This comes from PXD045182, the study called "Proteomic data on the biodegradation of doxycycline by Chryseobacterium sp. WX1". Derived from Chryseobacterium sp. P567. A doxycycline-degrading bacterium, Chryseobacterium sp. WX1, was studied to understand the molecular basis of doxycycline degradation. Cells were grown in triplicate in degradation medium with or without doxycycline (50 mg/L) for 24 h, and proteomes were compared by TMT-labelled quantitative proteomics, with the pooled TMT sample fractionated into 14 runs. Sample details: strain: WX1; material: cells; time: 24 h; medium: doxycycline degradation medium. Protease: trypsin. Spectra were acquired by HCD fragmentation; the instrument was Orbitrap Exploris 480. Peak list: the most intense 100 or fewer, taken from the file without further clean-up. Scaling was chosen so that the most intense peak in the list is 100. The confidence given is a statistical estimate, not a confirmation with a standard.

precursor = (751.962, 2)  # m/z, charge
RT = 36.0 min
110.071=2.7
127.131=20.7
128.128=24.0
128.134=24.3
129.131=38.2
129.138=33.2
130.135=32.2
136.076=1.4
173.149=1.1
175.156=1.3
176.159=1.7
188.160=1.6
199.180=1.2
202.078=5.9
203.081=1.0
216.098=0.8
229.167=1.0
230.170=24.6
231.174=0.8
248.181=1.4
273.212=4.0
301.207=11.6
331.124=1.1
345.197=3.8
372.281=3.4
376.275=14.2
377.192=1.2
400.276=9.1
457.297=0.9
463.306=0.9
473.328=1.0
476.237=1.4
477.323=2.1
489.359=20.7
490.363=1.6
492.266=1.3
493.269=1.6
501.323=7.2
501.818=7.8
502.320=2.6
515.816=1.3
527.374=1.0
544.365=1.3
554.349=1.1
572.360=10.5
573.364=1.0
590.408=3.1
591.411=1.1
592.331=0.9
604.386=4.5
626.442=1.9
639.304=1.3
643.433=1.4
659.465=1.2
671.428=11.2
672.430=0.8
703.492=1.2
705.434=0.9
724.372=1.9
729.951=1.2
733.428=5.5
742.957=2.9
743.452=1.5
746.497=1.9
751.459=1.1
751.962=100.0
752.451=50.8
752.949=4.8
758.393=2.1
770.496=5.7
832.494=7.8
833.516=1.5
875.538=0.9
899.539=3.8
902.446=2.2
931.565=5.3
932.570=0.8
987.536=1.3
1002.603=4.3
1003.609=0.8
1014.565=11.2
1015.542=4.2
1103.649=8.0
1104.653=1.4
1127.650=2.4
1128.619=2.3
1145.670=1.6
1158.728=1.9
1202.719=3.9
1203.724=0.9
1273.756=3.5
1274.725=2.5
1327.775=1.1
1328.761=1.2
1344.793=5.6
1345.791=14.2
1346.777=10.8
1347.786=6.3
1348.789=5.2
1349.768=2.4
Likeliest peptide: (tmt)-AVTAVVEN(deam)LK(tmt)
Chance of being right: 0.99
PTMs: a TMT 6/10/11-plex tag on the N-terminus, deamidation on N8 and a TMT 6/10/11-plex tag on K10
Elemental formula: C62[13C]8H121N13[15N]2O20
Theoretical neutral mass: 1501.9121 Da
Cleavages seen: 9 of 9
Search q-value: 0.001
Observed mass: 1501.909 Da
Peak assignments: y1 = 376.28, y2 = 489.36, y3 = 604.39, y4 = 733.43, y5 = 832.49, y6 = 931.57, y7 = 1002.60, y8 = 1103.65, y9 = 1202.72, b1 = 301.21, b2 = 400.28, b3 = 501.32, b4 = 572.36, b5 = 671.43, b6 = 770.50, b7 = 899.54, b8 = 1014.57, b9 = 1127.65, b4-H2O = 554.35, a1 = 273.21, a2 = 372.28, a3 = 473.33, a4 = 544.37, a5 = 643.43, prec-H2O 2+ = 742.96, prec 2+ = 751.96, whole tag = 230.17, reporter ion = 127.13, reporter ion = 128.13, reporter ion = 128.13, reporter ion = 129.13, reporter ion = 129.14, reporter ion = 130.14, whole tag isotope = 231.17, y2 isotope = 490.36, b4 isotope = 573.36, b5 isotope = 672.43, prec-H2O 2+ isotope = 743.45, y6 isotope = 932.57, y7 isotope = 1003.61, y8 isotope = 1104.65, y9 isotope = 1203.72